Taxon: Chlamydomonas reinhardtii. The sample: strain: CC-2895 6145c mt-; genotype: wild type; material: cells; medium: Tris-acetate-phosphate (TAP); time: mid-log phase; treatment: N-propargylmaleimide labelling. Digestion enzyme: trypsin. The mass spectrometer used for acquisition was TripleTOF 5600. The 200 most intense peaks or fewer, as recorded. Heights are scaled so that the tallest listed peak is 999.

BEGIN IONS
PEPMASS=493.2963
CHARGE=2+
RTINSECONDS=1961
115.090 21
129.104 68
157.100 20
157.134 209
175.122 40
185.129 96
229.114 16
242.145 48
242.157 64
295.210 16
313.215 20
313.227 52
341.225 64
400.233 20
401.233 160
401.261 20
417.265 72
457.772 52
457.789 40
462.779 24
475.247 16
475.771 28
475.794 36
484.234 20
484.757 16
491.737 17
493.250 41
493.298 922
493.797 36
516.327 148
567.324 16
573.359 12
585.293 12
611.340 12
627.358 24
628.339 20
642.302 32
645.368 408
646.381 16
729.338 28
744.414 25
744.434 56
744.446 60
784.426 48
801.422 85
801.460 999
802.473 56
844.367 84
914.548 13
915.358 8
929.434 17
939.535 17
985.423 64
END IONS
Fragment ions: 175.122 is y1 | 417.265 is y3 | 516.327 is y4 | 645.368 is y5 | 744.434 is y6 | 801.460 is y7 | 401.233 is y7++ | 914.548 is y8 | 457.772 is y8++ | 185.129 is b2 | 242.145 is b3 | 341.225 is b4 | 400.233 is y3-NH3 | 627.358 is y5-H2O | 628.339 is y5-NH3 | 784.426 is y7-NH3 | 157.134 is a2 | 493.298 is prec++ | 493.797 is prec++ isotope
First choice: AIGVEVNKR
Chance of being right: 99%
Mods: none | Calculated mass: 984.5716 Da | Precursor error: +6.5 ppm | Explained intensity: 76% | Cleavages seen: 7 of 8 | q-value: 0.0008 | Neutral mass: 984.578 Da | Stretches of unproven order: N7-K8